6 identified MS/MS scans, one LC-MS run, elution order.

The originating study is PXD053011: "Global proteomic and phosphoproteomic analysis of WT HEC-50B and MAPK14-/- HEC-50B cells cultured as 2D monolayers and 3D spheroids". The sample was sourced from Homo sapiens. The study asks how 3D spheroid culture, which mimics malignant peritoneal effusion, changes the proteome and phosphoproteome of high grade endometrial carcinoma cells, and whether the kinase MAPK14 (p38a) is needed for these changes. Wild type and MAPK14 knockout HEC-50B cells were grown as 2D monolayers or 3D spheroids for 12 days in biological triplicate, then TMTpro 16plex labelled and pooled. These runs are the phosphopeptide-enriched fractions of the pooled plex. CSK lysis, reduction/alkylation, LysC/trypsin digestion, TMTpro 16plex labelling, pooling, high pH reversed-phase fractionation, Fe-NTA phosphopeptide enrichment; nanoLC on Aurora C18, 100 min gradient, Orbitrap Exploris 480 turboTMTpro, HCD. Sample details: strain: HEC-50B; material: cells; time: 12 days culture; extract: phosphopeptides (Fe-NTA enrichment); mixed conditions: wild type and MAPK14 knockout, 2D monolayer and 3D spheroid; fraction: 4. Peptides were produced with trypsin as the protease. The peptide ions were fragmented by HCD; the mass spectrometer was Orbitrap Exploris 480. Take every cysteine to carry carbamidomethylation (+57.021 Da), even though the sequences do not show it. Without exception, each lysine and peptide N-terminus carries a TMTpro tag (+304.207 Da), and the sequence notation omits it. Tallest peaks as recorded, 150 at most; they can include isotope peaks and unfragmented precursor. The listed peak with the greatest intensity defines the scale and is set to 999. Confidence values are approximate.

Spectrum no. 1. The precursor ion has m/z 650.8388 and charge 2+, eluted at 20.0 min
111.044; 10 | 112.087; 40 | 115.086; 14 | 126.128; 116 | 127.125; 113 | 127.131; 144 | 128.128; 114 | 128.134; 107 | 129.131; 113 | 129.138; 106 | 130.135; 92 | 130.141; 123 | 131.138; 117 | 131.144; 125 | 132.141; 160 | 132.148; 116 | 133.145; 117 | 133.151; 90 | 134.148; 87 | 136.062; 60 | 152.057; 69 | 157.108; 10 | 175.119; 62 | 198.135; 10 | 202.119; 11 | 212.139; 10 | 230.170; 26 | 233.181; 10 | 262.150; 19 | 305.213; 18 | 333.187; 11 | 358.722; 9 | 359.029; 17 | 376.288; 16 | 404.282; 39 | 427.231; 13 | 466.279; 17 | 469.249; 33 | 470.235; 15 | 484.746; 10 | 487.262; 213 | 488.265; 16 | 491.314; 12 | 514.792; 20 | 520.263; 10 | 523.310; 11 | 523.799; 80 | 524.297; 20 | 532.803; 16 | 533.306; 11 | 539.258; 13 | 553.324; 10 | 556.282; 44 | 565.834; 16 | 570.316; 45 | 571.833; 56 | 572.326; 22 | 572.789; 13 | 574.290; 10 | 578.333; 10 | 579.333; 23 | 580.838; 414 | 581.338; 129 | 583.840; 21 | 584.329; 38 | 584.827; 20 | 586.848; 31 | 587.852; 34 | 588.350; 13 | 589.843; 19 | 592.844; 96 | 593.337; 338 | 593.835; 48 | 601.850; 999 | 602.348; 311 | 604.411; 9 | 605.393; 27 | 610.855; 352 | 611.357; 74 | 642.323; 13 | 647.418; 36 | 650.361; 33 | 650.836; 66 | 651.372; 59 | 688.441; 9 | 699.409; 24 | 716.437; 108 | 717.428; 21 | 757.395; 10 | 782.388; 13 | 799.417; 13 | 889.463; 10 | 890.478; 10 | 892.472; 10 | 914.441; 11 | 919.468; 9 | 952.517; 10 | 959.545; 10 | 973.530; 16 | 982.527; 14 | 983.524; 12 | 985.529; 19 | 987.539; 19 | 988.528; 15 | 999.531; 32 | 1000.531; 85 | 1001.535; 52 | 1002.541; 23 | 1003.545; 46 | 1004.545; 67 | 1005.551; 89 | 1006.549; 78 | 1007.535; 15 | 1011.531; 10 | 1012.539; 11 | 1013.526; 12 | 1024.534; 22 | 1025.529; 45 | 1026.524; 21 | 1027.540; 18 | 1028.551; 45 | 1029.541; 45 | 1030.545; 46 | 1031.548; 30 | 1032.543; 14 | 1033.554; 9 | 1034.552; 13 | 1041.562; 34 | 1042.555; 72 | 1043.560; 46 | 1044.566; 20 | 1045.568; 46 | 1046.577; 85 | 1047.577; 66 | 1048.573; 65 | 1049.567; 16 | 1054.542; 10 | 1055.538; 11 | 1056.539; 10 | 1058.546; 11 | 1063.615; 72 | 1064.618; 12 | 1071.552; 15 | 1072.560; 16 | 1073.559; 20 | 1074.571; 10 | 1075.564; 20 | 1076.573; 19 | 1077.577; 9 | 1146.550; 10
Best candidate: VSRS(ph)PGASR (very strong)
Bonds covered: 7 of 8
Organism: Homo sapiens
Order not fixed by the main ion series: P5-G6
Assignments: parent-H3PO4^2 at 601.850, parent-H3PO4^2 isotope at 602.348, y5 at 487.262, reporter ion at 132.141, reporter ion at 127.131, reporter ion at 131.144, reporter ion at 130.141, reporter ion at 131.138, reporter ion at 133.145, reporter ion at 126.128, reporter ion at 132.148, reporter ion at 128.128, reporter ion at 127.125, reporter ion at 129.131, b4-H3PO4 at 716.437, reporter ion at 128.134, reporter ion at 129.138, reporter ion at 130.135, reporter ion at 133.151, reporter ion at 134.148, parent^2 at 650.836, y1 at 175.119, y6-H3PO4 at 556.282, Imm-R-NH3 at 112.087, b1 at 404.282, b3 at 647.418, y5-H2O at 469.249, b8-H3PO4^2 at 514.792, y2 at 262.150, cleaved tag at 305.213, a1 at 376.288, y5 isotope at 488.265, y5-NH3 at 470.235, parent-NH3^2 at 642.323, y8-H3PO4 at 799.417, b2 at 491.314, y3 at 333.187, b6^2 at 484.746, b7^2 at 520.263, y1-H2O at 157.108, b4-H3PO4^2 at 358.722

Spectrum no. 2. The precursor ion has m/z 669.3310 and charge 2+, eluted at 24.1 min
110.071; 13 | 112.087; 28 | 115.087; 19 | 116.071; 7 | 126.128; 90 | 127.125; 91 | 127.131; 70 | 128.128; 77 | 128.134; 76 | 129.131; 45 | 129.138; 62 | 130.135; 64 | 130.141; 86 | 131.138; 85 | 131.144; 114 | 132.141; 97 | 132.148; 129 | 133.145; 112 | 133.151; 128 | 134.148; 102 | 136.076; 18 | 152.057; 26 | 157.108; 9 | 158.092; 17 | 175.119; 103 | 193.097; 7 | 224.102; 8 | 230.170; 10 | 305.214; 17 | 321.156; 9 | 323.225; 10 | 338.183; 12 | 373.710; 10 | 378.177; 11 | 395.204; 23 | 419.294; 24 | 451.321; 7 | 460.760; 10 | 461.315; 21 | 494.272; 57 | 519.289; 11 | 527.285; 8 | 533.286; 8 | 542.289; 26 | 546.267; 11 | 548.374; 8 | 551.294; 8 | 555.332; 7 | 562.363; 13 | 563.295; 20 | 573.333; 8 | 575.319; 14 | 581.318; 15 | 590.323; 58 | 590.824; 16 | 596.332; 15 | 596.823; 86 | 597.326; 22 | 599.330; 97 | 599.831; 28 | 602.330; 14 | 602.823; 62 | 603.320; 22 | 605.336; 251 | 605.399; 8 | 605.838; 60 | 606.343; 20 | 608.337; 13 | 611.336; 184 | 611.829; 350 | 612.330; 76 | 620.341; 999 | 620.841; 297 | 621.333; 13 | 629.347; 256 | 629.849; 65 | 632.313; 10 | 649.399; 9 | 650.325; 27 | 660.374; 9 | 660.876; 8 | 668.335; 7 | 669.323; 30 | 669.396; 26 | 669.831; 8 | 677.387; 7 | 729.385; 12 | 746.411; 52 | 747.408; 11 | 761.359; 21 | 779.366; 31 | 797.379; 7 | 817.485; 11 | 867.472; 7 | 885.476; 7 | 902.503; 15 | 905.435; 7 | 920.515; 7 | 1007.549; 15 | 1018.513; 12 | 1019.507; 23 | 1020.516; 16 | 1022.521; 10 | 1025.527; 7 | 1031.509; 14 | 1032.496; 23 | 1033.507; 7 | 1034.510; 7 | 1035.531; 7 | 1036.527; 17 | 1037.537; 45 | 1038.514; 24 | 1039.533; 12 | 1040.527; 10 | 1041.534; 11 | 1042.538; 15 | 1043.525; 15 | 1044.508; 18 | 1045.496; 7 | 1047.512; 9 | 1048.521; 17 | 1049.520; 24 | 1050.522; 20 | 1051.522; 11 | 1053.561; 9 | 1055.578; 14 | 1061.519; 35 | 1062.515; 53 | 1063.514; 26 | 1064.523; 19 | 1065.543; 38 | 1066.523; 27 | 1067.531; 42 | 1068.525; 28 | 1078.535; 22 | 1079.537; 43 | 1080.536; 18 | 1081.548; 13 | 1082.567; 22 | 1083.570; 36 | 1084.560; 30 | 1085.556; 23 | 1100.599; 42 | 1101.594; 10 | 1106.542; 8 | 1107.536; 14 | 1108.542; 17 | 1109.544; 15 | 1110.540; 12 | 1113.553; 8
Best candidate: RESS(ph)VGYR (strong); RES(ph)SVGYR (very weak)
Bonds covered: 6 of 7
Organism: Homo sapiens
Order not fixed by the main ion series: E2-S3
Assignments for the leading candidate: parent-H3PO4^2 at 620.341, parent-H3PO4^2 isotope at 620.841, reporter ion at 132.148, reporter ion at 133.151, reporter ion at 131.144, reporter ion at 133.145, y1 at 175.119, reporter ion at 134.148, reporter ion at 132.141, reporter ion at 127.125, reporter ion at 126.128, reporter ion at 130.141, reporter ion at 131.138, reporter ion at 128.128, reporter ion at 128.134, reporter ion at 127.131, reporter ion at 130.135, reporter ion at 129.138, y4 at 494.272, b4-H3PO4 at 746.411, reporter ion at 129.131, y7-H3PO4 at 779.366, Imm-R-NH3 at 112.087, y6-H3PO4 at 650.325, y3 at 395.204, b1 at 461.315, y5-H3PO4 at 563.295, Imm-Y at 136.076, y1-NH3 at 158.092, cleaved tag at 305.214, b6-H3PO4 at 902.503, a2 at 562.363, y2 at 338.183, y3-NH3 at 378.177, b4-H3PO4 isotope at 747.408, b4-H3PO4^2 at 373.710, a3 at 649.399, y2-NH3 at 321.156, y1-H2O at 157.108, b7-H3PO4^2 at 533.286, b2-NH3 at 573.333, b3 at 677.387

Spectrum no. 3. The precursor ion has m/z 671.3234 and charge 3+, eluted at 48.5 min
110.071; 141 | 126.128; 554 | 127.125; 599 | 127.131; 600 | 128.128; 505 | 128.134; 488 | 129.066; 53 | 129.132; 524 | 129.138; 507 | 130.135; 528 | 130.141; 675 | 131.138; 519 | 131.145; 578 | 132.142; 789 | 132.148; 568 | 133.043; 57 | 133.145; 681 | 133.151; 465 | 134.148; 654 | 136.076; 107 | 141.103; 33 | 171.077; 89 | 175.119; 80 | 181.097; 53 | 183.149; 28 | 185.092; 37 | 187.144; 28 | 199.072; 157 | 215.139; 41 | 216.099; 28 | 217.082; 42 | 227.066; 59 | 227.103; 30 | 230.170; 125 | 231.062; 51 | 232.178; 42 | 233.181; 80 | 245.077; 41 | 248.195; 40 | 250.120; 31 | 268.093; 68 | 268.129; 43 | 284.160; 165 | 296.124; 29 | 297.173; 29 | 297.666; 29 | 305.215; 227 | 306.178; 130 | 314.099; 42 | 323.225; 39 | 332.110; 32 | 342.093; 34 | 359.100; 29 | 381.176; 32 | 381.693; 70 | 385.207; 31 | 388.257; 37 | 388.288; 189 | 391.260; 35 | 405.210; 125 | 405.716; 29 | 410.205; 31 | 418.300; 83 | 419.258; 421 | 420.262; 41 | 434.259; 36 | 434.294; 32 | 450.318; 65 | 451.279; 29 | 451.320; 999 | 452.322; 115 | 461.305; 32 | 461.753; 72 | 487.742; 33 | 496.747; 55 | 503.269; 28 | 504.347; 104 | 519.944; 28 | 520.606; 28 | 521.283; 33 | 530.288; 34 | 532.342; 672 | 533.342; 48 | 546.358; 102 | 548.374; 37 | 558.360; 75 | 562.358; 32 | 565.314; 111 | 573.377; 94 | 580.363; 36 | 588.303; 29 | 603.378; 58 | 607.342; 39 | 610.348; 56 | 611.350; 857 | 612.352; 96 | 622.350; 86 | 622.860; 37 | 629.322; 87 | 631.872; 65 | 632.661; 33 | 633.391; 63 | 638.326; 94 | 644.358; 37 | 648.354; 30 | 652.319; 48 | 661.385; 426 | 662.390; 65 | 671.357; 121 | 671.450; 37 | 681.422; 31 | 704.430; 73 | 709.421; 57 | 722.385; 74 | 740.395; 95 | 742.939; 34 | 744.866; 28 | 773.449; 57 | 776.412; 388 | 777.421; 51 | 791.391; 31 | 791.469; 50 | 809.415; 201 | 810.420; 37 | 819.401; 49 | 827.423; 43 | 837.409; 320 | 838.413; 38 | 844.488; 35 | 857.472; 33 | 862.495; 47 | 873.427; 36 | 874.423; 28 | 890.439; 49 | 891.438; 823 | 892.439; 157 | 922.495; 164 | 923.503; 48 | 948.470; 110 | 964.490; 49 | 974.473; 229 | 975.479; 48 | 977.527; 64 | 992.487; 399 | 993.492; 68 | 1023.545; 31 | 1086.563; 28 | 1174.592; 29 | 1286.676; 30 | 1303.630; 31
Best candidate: NLEDDTLS(ph)ECK (very strong)
Bonds covered: 9 of 10
Organism: Homo sapiens
Order not fixed by the main ion series: L7-S8
Assignments: y1 at 451.320, y2 at 611.350, b5 at 891.438, reporter ion at 132.142, reporter ion at 133.145, reporter ion at 130.141, b2 at 532.342, reporter ion at 134.148, reporter ion at 127.131, reporter ion at 127.125, reporter ion at 131.145, reporter ion at 132.148, reporter ion at 126.128, reporter ion at 130.135, reporter ion at 129.132, reporter ion at 131.138, reporter ion at 129.138, reporter ion at 128.128, reporter ion at 128.134, reporter ion at 133.151, b3 at 661.385, b1 at 419.258, b6 at 992.487, b4 at 776.412, b6-H2O at 974.473, cleaved tag at 305.215, y4-H3PO4 at 809.415, y5-H3PO4 at 922.495, b5 isotope at 892.439, int. DT-H2O at 199.072, y2^2 at 306.178, y4-H3PO4^2 at 405.210, y1 isotope at 452.322, a2 at 504.347, y2 isotope at 612.352, y3 at 740.395, y3-H2O at 722.385, y5-H3PO4^2 at 461.753, b6 isotope at 993.492, b3 isotope at 662.390, a3 at 633.391, int. ED-H2O at 227.066, Imm-C(cam) at 133.043, b4 isotope at 777.421, int. DD at 231.062, a6 at 964.490, b6-H2O isotope at 975.479, y5-H3PO4 isotope at 923.503, b2 isotope at 533.342, int. DDT-H2O at 314.099, int. DT at 217.082, int. ED at 245.077, b1 isotope at 420.262, int. TL at 215.139, y4-H3PO4 isotope at 810.420, b3-NH3 at 644.358, b5-H2O at 873.427, a1 at 391.260, int. DDT at 332.110, y1-NH3 at 434.294, y6-H3PO4 at 1023.545, b9-H3PO4 at 1303.630, y2-NH3^2 at 297.666, b8-H3PO4 at 1174.592, y4-H3PO4^2 isotope at 405.716, b5-H2O isotope at 874.423, int. TL-CO at 187.144

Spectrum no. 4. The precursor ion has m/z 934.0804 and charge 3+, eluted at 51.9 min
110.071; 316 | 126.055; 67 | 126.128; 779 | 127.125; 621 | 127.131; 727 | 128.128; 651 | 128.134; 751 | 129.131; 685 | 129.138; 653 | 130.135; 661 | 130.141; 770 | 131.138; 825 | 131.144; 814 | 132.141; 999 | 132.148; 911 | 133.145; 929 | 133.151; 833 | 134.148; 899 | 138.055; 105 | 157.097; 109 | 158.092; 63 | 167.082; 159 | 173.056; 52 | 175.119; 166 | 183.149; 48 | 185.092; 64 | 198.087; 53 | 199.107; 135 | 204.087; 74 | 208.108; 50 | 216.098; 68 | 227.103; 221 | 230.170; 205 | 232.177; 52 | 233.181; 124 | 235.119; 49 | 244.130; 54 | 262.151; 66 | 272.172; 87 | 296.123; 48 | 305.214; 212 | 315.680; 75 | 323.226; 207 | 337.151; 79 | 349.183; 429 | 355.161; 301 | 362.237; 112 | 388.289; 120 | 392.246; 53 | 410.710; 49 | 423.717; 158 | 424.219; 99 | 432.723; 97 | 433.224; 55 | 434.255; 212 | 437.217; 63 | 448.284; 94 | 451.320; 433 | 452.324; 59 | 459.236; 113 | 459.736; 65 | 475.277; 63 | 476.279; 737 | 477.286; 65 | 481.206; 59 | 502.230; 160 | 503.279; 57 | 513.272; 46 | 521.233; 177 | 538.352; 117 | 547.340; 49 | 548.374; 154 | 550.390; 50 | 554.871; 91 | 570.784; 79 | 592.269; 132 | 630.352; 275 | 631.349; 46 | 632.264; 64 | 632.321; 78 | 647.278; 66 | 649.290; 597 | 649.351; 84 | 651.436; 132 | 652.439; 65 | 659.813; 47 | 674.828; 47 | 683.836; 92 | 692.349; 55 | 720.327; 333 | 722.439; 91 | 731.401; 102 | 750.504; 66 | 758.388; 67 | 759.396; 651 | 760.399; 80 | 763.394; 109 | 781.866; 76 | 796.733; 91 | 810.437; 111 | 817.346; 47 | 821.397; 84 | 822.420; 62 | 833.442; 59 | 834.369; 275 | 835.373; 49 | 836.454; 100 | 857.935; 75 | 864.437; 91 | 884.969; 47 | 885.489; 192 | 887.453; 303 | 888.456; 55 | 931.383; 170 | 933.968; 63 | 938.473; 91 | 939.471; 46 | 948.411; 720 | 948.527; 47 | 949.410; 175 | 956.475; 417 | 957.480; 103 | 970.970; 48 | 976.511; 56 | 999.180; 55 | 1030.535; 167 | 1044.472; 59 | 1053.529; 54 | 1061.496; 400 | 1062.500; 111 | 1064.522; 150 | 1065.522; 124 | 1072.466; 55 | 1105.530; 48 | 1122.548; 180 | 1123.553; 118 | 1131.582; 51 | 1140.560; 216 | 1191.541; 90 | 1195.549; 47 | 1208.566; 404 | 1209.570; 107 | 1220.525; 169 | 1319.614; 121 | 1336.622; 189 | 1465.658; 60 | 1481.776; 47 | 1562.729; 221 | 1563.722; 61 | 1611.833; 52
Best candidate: GNPGEQS(ph)PSPEQFINNAGAGDSSR (strong)
Bonds covered: 19 of 23
Organism: Homo sapiens
Order not fixed by the main ion series: P3-G4, S7-S9, G20-D21
Assignments: reporter ion at 132.141, reporter ion at 133.145, reporter ion at 132.148, reporter ion at 134.148, reporter ion at 133.151, reporter ion at 131.138, reporter ion at 131.144, reporter ion at 126.128, reporter ion at 130.141, reporter ion at 128.134, b2 at 476.279, reporter ion at 127.131, y10 at 948.411, reporter ion at 129.131, reporter ion at 130.135, reporter ion at 129.138, reporter ion at 128.128, b5 at 759.396, reporter ion at 127.125, y7 at 649.290, y3 at 349.183, b7-H3PO4 at 956.475, y12 at 1208.566, y11 at 1061.496, y8 at 720.327, b6 at 887.453, int. PEQ at 355.161, y9 at 834.369, b4 at 630.352, int. PE at 227.103, y15 at 1562.729, b9-H3PO4 at 1140.560, cleaved tag at 305.214, y13 at 1336.622, y5 at 521.233, y10 isotope at 949.410, y10-NH3 at 931.383, b9-H2O at 1220.525, y1 at 175.119, int. PEQF at 502.230, int. PS-H2O at 167.082, int. PE-CO at 199.107, y6 at 592.269, b1 at 362.237, y11 isotope at 1062.500, int. PS-CO at 157.097, y12 isotope at 1209.570, b7-H3PO4 isotope at 957.480, a5 at 731.401, a2 at 448.284, y12-NH3 at 1191.541, b5 isotope at 760.399, int. PEQ-H2O at 337.151, y15^2 at 781.866, y2 at 262.151, b2 isotope at 477.286, int. PS at 185.092, y7-NH3 at 632.264, y1-NH3 at 158.092, y15 isotope at 1563.722, y14 at 1465.658, y11-NH3 at 1044.472, b6 isotope at 888.456, b8-H3PO4 at 1053.529, int. GD at 173.056, y9 isotope at 835.373, y9-NH3 at 817.346, y13-H2O^2 at 659.813, b4 isotope at 631.349

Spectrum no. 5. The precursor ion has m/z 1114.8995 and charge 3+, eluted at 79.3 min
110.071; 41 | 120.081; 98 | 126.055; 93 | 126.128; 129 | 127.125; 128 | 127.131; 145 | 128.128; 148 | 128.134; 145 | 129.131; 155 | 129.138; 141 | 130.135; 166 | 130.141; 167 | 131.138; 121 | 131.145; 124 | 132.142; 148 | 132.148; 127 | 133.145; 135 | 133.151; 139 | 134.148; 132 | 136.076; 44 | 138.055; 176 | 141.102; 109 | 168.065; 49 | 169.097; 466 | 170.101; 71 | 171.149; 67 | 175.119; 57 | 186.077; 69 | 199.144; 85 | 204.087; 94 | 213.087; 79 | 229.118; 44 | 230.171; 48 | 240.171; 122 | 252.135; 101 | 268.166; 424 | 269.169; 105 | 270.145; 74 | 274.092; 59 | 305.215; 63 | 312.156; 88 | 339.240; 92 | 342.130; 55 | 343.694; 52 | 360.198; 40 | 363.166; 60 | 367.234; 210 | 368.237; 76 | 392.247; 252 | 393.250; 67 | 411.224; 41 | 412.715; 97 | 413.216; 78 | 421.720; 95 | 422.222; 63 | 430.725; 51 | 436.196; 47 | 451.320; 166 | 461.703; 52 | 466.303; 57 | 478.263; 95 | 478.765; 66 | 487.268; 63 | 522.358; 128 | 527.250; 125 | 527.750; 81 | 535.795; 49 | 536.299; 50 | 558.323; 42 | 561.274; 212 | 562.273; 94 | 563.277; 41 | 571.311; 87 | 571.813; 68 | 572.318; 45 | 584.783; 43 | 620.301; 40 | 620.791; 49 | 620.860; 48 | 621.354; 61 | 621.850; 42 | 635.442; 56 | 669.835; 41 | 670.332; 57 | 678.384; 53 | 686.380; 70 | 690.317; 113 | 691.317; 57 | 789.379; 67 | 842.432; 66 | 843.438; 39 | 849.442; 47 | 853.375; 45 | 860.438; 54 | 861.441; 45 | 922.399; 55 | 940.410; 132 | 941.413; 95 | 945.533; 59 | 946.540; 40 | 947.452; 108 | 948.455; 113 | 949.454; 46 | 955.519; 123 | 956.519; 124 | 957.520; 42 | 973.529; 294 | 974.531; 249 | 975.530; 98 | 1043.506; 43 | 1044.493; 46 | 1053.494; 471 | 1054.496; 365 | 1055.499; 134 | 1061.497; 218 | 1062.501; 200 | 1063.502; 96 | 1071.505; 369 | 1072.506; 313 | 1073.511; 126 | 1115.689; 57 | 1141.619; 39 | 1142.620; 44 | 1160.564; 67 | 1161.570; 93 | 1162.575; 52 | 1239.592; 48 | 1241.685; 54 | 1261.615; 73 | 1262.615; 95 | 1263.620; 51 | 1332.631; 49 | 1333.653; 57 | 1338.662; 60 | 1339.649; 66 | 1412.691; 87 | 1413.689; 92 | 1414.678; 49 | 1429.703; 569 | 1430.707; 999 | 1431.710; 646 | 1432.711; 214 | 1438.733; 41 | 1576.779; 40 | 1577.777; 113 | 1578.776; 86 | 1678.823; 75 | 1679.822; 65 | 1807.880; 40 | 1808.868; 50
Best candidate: SPS(ph)QSSLPAVVVETFPATVNGTVEGGSGAGR (strong)
Bonds covered: 15 of 30
Organism: Homo sapiens
Order not fixed by the main ion series: P2-L7, P8-A9, V11-T14, P16-A17, G21-T22, G25-S27, G28-G30
Assignments: y16 at 1429.703, b7-H2O at 1053.494, int. PAV at 268.166, b7 at 1071.505, b7-H2O isotope at 1054.496, b7 isotope at 1072.506, b7-H3PO4 at 973.529, b1 at 392.247, b7-H3PO4 isotope at 974.531, y12 at 1061.497, y7 at 561.274, int. PAVV at 367.234, y12 isotope at 1062.501, reporter ion at 130.141, reporter ion at 130.135, reporter ion at 129.131, reporter ion at 128.128, reporter ion at 132.142, reporter ion at 127.131, reporter ion at 128.134, reporter ion at 129.138, reporter ion at 133.151, reporter ion at 133.145, b7-H2O 2nd isotope at 1055.499, b6-H2O at 940.410, reporter ion at 134.148, reporter ion at 126.128, reporter ion at 127.125, reporter ion at 132.148, b7 2nd isotope at 1073.511, reporter ion at 131.145, reporter ion at 131.138, y11 isotope at 948.455, y8 at 690.317, y11 at 947.452, int. PAV isotope at 269.169, int. PAT-H2O at 252.135, Imm-F at 120.081, b7-H3PO4 2nd isotope at 975.530, y12 2nd isotope at 1063.502, y14 isotope at 1262.615, b6-H2O isotope at 941.413, y7 isotope at 562.273, y13 isotope at 1161.570, int. PAVV isotope at 368.237, int. PAT at 270.145, y14 at 1261.615, b4-H3PO4 at 686.380, b1 isotope at 393.250, y13 at 1160.564, y9 at 789.379, cleaved tag at 305.215, b10 at 1338.662, int. PAVVV at 466.303, y8 isotope at 691.317, y1 at 175.119, b6-H3PO4 at 860.438, y13 2nd isotope at 1162.575, y14 2nd isotope at 1263.620, b9 at 1239.592, y11 2nd isotope at 949.454, b5-H2O at 853.375, b6-H3PO4 isotope at 861.441, b9-H3PO4 isotope at 1142.620, a7 at 1043.506, b3-H3PO4 at 558.323, y7 2nd isotope at 563.277, y17 at 1576.779, y4 at 360.198, b9-H3PO4 at 1141.619

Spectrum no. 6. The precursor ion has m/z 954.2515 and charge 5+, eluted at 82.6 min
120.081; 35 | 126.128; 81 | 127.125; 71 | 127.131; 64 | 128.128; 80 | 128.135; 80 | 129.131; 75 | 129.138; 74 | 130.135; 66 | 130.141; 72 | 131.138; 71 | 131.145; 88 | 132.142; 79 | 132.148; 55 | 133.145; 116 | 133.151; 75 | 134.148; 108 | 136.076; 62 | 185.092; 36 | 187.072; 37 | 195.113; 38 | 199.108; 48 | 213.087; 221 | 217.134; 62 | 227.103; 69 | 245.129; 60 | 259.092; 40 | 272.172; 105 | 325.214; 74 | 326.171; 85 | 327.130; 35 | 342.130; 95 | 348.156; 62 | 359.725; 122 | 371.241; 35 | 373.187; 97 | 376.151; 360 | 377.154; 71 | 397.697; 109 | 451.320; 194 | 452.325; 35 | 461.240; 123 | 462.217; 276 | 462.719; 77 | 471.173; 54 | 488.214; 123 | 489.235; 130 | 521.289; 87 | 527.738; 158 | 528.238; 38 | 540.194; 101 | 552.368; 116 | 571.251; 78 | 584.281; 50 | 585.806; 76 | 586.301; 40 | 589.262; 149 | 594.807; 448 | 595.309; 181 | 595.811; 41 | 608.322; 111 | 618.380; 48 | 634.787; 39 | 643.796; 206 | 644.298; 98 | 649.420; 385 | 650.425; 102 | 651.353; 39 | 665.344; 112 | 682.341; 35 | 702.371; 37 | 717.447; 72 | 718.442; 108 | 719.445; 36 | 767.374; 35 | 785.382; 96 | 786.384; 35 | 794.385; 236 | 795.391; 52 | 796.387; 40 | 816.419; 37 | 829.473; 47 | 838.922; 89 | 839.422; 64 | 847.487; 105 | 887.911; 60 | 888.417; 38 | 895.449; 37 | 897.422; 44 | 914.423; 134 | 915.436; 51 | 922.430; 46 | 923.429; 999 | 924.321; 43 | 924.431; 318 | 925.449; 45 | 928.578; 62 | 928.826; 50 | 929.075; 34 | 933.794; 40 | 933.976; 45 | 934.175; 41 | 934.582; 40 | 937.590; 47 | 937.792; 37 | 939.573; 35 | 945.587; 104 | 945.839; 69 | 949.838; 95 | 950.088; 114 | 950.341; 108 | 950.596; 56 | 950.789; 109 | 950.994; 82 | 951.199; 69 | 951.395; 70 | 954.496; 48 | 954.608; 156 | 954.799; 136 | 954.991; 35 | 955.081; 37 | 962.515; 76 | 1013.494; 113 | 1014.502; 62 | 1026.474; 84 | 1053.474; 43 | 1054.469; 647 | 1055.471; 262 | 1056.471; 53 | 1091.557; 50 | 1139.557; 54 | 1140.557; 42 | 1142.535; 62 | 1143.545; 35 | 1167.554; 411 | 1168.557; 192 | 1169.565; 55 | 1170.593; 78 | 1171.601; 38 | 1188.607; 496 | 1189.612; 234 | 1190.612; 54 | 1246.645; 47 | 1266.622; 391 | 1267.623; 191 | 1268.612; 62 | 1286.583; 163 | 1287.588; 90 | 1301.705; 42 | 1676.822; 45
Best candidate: SESGEEMLVPFQDTPVEVEQNTELPDYLPEDES(ph)PTK (very strong)
Bonds covered: 14 of 35
Organism: Homo sapiens
Order not fixed by the main ion series: S1-E2, P10-L24, P25-L28, P29-E32
Assignments: b6 at 923.429, b7 at 1054.469, y8-H3PO4 at 1188.607, y8-H3PO4^2 at 594.807, b8 at 1167.554, b9 at 1266.622, y3 at 649.420, int. PDY at 376.151, b6 isotope at 924.431, b7 isotope at 1055.471, b5 at 794.385, y8-H3PO4 isotope at 1189.612, int. PD at 213.087, y8^2 at 643.796, y1 at 451.320, b8 isotope at 1168.557, b9 isotope at 1267.623, y8-H3PO4^2 isotope at 595.309, y8 at 1286.583, int. PFQDT at 589.262, int. LPDY at 489.235, int. PFQD at 488.214, y4-H3PO4^2 at 359.725, reporter ion at 133.145, y2 at 552.368, b4 at 665.344, b3 at 608.322, y4-H3PO4 at 718.442, reporter ion at 134.148, y5-H3PO4 at 847.487, y3 isotope at 650.425, y8^2 isotope at 644.298, int. PFQ at 373.187, int. PED at 342.130, y8 isotope at 1287.588, y12-H3PO4^2 at 838.922, reporter ion at 131.145, b2 at 521.289, int. PVE at 326.171, a7 at 1026.474, reporter ion at 126.128, reporter ion at 128.128, reporter ion at 128.135, reporter ion at 132.142, y6-H3PO4 at 962.515, reporter ion at 133.151, reporter ion at 129.131, y3^2 at 325.214, reporter ion at 129.138, reporter ion at 130.141, reporter ion at 127.125, reporter ion at 131.138, int. PDY isotope at 377.154, int. PE at 227.103, reporter ion at 130.135, reporter ion at 127.131, y12-H3PO4^2 isotope at 839.422, Imm-Y at 136.076, int. PF-CO at 217.134, y12^2 at 887.911, int. PF at 245.129, reporter ion at 132.148, b8 2nd isotope at 1169.565, a8 at 1139.557, y8-H3PO4 2nd isotope at 1190.612, int. PEDE at 471.173, b7 2nd isotope at 1056.471, b5 isotope at 795.391, y7-H3PO4 at 1091.557, int. TP at 199.108, y12-H3PO4 at 1676.822, a8 isotope at 1140.557, y8-H3PO4^2 2nd isotope at 595.811, int. EE at 259.092, b5 2nd isotope at 796.387, y9-H3PO4^2 at 651.353, y8-H2O^2 at 634.787, y12^2 isotope at 888.417, int. GE at 187.072, y4 at 816.419, y4-H3PO4 isotope at 719.445, int. PD-CO at 185.092, Imm-F at 120.081, y1 isotope at 452.325, int. PVEVEQ at 682.341